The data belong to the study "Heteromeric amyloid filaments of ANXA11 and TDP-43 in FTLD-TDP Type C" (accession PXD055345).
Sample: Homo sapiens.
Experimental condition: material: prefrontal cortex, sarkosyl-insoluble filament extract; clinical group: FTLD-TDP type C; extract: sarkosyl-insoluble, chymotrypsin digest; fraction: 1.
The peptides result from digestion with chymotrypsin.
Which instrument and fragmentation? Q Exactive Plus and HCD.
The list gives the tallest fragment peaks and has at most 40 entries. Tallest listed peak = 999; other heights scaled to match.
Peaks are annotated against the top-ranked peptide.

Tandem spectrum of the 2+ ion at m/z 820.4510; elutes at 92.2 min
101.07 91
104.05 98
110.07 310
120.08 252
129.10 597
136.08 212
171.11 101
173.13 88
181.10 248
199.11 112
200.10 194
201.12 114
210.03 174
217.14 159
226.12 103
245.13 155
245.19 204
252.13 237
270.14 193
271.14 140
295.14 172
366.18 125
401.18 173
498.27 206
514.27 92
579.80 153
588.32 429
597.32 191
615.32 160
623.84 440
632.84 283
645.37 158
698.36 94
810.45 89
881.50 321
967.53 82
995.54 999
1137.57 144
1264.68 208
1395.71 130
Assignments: imm Q 101.07; imm M 104.05; internal AV 171.11; internal PT-H2O 181.10; internal PT 199.11; b2 200.10; internal ML-CO 217.14; internal ML 245.13; y2 245.19; internal PTA-H2O 252.13; internal PTA 270.14; b3 271.14; internal PTAM 401.18; b10^2 498.27; internal PTAML 514.27; b12-H2O^2 588.32; b12^2 597.32; b13-H2O^2 623.84; b13^2 632.84; y6 645.37; b14^2 698.36; b8 810.45; b9 881.50; b10 995.54; b13 1264.68; b14 1395.71
Putative peptide: AQAVGRNIANPTAMLL (0.99)
Modifications: none; Elemental formula: C70H122N22O21S; Mass error: -0.1 ppm; Share of listed intensity explained: 68%; Bond coverage: 8 of 15; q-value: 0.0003; From protein: Isocitrate dehydrogenase [NAD] subunit beta, mitochondrial (IDH3B, O43837); Stretches of unproven order: A1-Q2, V4-I8, P11-T12